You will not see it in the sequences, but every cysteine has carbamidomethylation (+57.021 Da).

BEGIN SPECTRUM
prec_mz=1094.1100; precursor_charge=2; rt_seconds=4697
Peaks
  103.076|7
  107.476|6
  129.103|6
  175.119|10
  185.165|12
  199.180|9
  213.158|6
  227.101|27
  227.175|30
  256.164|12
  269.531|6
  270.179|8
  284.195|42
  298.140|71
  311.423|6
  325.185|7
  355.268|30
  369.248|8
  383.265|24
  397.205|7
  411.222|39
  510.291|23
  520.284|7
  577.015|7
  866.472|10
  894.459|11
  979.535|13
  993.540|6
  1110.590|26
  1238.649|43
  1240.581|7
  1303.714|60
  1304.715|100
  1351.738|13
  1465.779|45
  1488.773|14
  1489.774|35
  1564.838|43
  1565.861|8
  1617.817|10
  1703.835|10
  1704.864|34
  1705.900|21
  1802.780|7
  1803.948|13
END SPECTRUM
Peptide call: VIPEAIVNLQMLTYLNLSR
Match confidence: 99%
Modifications: none; Precursor error: -3.6 ppm; Intensity explained: 53%; Bonds covered: 9 of 18; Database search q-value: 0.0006; Source protein: Leucine-rich repeat and calponin homology domain-containing protein 1 (LRCH1, Q9Y2L9); Residues: 134-152; Protein's organism: Homo sapiens
Fragment annotation:
175.119 y1
185.165 a2
213.158 b2
284.195 internal AIV
298.140 internal PEA
411.222 internal IPEA
510.291 b5
866.472 y7
979.535 y17-NH3^2
1110.590 y9
1238.649 y10
1304.715 b12-NH3
1351.738 y11
1465.779 y12
1564.838 y13

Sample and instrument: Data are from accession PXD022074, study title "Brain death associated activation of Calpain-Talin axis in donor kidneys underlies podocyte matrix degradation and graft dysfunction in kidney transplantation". Sample species: Homo sapiens. Conditions of this sample: run type: fraction series; material: kidney cortex biopsy, pooled; fraction: gel slice 08. Digestion was done with trypsin. These spectra were measured on Q Exactive HF.